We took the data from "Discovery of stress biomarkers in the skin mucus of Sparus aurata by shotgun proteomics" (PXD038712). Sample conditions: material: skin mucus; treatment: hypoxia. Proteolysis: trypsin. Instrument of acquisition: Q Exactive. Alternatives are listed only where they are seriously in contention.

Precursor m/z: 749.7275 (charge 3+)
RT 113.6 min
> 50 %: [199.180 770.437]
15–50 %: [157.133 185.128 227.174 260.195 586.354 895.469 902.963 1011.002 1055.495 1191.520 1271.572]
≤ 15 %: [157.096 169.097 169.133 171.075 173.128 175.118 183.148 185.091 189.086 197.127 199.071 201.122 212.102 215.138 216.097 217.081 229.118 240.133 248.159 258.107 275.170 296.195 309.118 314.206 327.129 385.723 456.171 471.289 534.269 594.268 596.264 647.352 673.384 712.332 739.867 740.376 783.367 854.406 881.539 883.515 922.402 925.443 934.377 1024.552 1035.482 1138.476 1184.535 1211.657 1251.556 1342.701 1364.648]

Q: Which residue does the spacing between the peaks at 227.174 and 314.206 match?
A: The observed gap, 87.032, agrees with the residue mass of serine (S), 87.032.

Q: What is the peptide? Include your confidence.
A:
1. LLSEPVEHMAEQLPSPTQLK - near certain, 99%

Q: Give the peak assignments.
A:
mz,ion
260.195,y2
586.354,y5
673.384,y6
770.437,y7
385.723,y7^2
883.515,y8
1211.657,y11
1342.701,y12
740.376,y13^2
902.963,y16^2
1011.002,y18^2
227.174,b2
314.206,b3
1364.648,b12
471.289,y4-H2O
296.195,b3-H2O
199.180,a2
157.096,int. PS-CO
169.133,int. PV-CO
173.128,int. LS-CO
185.091,int. PS
189.086,int. SE-CO
197.127,int. PV
199.071,int. SE-H2O
201.122,int. LS
217.081,int. SE
229.118,int. VE
258.107,int. EQ
594.268,int. PVEHM

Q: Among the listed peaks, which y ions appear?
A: y2, y5, y6, y7, y8, y11, y12, y13, y16 and y18.

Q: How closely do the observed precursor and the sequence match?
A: The theoretical m/z is 749.7278, which gives an error of -0.4 ppm.

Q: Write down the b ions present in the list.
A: b2, b3 and b12.